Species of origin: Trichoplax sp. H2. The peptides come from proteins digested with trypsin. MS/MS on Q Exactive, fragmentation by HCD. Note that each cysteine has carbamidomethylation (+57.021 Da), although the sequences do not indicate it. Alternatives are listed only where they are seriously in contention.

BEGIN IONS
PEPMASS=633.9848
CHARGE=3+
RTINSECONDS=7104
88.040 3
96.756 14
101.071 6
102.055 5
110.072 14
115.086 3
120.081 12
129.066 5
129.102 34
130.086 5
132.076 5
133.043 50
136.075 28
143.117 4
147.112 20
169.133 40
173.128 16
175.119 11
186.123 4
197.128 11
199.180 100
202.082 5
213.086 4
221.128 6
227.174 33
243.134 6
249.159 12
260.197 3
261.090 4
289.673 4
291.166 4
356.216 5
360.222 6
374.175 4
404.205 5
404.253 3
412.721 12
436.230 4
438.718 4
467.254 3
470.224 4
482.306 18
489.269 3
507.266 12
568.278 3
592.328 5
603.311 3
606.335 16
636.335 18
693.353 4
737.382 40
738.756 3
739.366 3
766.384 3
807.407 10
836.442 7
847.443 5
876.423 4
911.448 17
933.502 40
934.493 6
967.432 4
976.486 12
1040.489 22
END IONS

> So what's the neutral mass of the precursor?
By the relation M = (m/z − 1.00728) × 3, M is 1898.933 Da.

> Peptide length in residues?
The peptide is 17 residues long.

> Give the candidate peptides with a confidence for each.
LGQHAVSNCPVTFENVK, almost certain

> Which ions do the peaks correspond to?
{"y1": 147.112, "y3": 360.222, "y4": 489.269, "y5": 636.335, "y6": 737.382, "y7": 836.442, "y8": 933.502, "y8++": 467.254, "b4": 436.230, "b5": 507.266, "b6": 606.335, "b8": 807.407, "b8++": 404.205, "b9": 967.432, "y1-H2O": 129.102, "y1-NH3": 130.086, "a2": 143.117, "Imm-Q": 101.071, "Imm-E": 102.055, "Imm-H": 110.072, "Imm-F": 120.081, "Imm-C(cam)": 133.043}

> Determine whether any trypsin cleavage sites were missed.
There are none.

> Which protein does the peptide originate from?
Short/branched chain specific acyl-CoA dehydrogenase, mitochondrial (TRIADDRAFT_33900, B3SDC7, Trichoplax adhaerens), residues 194 to 210.

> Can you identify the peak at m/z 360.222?
Ion y3 is the peak at m/z 360.222: the last 3 residues (NVK), charge 1+.

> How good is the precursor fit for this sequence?
The m/z should be 633.9842 in theory, so the error is +0.9 ppm.